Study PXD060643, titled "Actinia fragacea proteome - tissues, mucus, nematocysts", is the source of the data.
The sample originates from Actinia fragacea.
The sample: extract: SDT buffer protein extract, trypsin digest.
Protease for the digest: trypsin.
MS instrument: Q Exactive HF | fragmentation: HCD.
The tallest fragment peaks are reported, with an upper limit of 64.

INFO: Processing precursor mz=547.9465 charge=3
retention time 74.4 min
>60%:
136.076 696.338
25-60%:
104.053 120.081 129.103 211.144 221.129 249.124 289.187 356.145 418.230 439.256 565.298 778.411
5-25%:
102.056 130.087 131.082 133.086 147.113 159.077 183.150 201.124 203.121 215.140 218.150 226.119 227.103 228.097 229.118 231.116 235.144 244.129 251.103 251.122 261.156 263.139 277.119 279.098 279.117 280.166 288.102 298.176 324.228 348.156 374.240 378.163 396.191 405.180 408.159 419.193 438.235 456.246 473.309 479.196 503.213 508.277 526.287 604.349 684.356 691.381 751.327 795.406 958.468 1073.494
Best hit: TFFPEEISSMVLNK
Posterior probability: 0.99
Matched intensity: 36% | Backbone bonds with an ion: 10 of 13 | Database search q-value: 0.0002 | Protein: Heat shock cognate 70 kDa protein-like (LOC116288652, A0A6P8H4Q9) | Residues the ladder does not order: T1-F2, P4-E6
Fragment matches:
mz,ion
102.06,imm. E
104.05,imm. M
120.08,imm. F
129.10,y(1)-H2O
130.09,y(1)-NH3
131.08,y(2)^2
147.11,y(1)
221.13,a(2)
231.12,b(2)-H2O
244.13,y(2)-NH3
249.12,b(2)
261.16,y(2)
356.15,int. PEE
374.24,y(3)
396.19,b(3)
405.18,int. SSMV
419.19,int. ISSM
473.31,y(4)
503.21,int. FPEE
604.35,y(5)
691.38,y(6)
751.33,b(6)
778.41,y(7)